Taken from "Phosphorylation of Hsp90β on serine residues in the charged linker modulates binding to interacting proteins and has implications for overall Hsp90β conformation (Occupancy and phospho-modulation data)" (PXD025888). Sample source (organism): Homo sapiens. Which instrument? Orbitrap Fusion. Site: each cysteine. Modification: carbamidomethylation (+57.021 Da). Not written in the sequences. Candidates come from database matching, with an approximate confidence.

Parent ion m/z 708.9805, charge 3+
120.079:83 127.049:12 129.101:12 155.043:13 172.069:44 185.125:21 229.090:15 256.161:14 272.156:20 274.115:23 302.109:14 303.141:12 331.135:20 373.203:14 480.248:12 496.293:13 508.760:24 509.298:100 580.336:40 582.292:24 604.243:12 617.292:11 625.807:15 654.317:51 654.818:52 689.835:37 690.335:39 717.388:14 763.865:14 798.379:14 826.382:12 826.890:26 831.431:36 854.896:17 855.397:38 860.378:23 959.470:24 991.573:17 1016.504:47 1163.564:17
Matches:
1) GNFGGS[Phospho]FAGSFGGAGGHAPGVAR[Label:13C(6)15N(4)] (0.99)
Formula: C83[13C]6H128N25[15N]4O30P
Monoisotopic mass: 2123.9202 Da
Error: -0.3 ppm
Share of listed intensity explained: 71%
Bonds covered: 13 of 22
Measured neutral mass: 2123.920 Da
Order not fixed by the main ion series: G1-N2, F3-F7, G13-A14, P19-V21
Ions assigned:
ion	m/z
imm(F)	120.079
b2-NH3	155.043
b2	172.069
y1	185.125
y2	256.161
b3-NH3	302.109
y11++	480.248
y12++	508.760
y5	509.298
y6	580.336
y13++	582.292
y14-NH3++	617.292
y14++	625.807
y15++	654.317
y15++ 13C	654.818
y16++	689.835
y16++ 13C	690.335
y7	717.388
y19-H3PO4++	826.382
y9	831.431
y20-H3PO4++	854.896
y12	1016.504
y13	1163.564